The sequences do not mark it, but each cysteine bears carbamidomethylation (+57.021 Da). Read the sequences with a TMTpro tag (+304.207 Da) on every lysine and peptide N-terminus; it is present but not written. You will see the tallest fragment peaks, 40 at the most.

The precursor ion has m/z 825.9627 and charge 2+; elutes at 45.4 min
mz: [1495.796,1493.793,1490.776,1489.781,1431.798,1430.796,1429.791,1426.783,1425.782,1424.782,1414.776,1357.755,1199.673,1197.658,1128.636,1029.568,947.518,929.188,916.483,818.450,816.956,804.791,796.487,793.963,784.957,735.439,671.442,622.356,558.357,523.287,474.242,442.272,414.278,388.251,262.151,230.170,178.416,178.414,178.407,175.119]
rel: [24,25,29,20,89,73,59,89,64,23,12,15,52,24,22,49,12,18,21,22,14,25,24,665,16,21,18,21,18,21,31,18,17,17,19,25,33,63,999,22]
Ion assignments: 175.119 [y1], 474.242 [y4], 523.287 [b2], 558.357 [b3-CH4SO], 622.356 [b3], 671.442 [b4-CH4SO], 735.439 [b4], 793.963 [prec-CH4SO 2+], 816.956 [prec-H2O 2+], 916.483 [y8], 1029.568 [y9], 1128.636 [y10], 1199.673 [y11]
Top candidate: M[Oxidation]AVILSLEQGNR - 90%
Formula: C64[13C]7H124N18[15N]2O22S | Precursor error: +0.8 ppm | Intensity explained: 34% | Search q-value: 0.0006 | From protein: TP53-binding protein 1 (TP53BP1, Q12888) | Protein's organism: Homo sapiens

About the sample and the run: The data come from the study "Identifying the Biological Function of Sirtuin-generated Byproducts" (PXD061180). In terms of species, the sample is from Homo sapiens. Recorded for this sample: strain: HCT116; material: cell lysate; extract: soluble fraction after 48-58 °C heat gradient; multiplexed treatments: water control, O-acetyl-ADP-ribose, ADP-ribose, nicotinamide, NAD, AMP (1 mM each). The proteins had been digested by trypsin. The instrument in this experiment was Orbitrap Fusion Lumos; ions were fragmented by HCD.